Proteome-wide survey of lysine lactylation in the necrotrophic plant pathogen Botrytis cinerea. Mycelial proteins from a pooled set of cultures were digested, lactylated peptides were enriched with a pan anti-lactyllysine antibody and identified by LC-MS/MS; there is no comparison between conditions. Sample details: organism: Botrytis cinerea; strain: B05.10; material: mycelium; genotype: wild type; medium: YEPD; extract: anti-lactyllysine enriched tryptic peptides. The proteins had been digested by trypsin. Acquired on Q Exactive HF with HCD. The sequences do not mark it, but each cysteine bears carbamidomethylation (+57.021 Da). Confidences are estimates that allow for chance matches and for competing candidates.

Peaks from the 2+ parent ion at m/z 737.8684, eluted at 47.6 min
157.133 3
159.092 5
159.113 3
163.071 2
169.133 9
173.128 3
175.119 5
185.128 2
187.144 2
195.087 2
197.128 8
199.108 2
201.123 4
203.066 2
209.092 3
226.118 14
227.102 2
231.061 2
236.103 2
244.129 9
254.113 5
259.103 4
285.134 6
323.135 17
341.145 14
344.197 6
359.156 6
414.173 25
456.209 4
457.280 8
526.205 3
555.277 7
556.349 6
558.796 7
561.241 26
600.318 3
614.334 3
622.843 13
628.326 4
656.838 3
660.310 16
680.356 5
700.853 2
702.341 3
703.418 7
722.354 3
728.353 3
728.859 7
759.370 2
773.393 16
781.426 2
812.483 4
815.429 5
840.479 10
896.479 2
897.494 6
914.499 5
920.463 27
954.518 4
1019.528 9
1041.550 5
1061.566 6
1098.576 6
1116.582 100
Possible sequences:
1. DDKPVFLVFHGGSG: near certain
Matched intensity: 76%; Cleavages seen: 11 of 13; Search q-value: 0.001
Peak identities: y(2) = 163.07, internal PV-CO = 169.13, internal HG = 195.09, internal PV = 197.13, a(2) = 203.07, b(2) = 231.06, internal DK = 244.13, y(4)-H2O = 259.10, internal FH = 285.13, b(3)-H2O = 341.15, internal PVF = 344.20, b(3) = 359.16, y(5) = 414.17, b(4) = 456.21, internal PVFL = 457.28, b(5) = 555.28, internal PVFLV = 556.35, y(11)++ = 558.80, y(6) = 561.24, y(12)-NH3++ = 614.33, y(12)++ = 622.84, b(11)++ = 628.33, b(12)++ = 656.84, y(7) = 660.31, y(13)++ = 680.36, b(6) = 702.34, internal PVFLVF = 703.42, parent-H2O++ = 728.86, y(8) = 773.39, b(7) = 815.43, b(8)-H2O = 896.48, b(8) = 914.50, y(9) = 920.46, y(10) = 1019.53, b(9) = 1061.57, y(11)-H2O = 1098.58, y(11) = 1116.58